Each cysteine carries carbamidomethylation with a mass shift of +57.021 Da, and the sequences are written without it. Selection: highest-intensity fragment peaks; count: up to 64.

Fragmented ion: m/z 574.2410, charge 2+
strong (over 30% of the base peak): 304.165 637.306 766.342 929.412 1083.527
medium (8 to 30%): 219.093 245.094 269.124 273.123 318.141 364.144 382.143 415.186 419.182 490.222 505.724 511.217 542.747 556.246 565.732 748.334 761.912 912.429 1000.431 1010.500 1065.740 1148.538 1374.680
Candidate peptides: {"M[Oxidation]AYEFADER": "99%"}
Modifications: oxidation on M1
Monoisotopic mass: 1146.4652 Da
Mass error: +2.0 ppm
Explained intensity: 65%
From protein: 28S ribosomal protein S14, mitochondrial (mrps14.S, A0A1L8GG11)
Position in protein: 46-54
Organism: Xenopus laevis
Neutral mass: 1146.467 Da
Explained peaks:
ion	m/z
y7	929.412
y2	304.165
y6	766.342
y5	637.306
y8	1000.431
y6-H2O	748.334
b3	382.143
y4	490.222
y3	419.182
internal AYEF	511.217
parent-NH3²⁺	565.732

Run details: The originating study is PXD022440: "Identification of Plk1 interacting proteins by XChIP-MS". The sample was taken from Xenopus laevis. Sample details: material: chromatin immunoprecipitate from sperm nuclei replicated in egg extract; extract: formaldehyde cross-linked chromatin immunoprecipitation, in-gel tryptic digest. Digestion of the proteins employed trypsin. Acquisition instrument: TripleTOF 4600.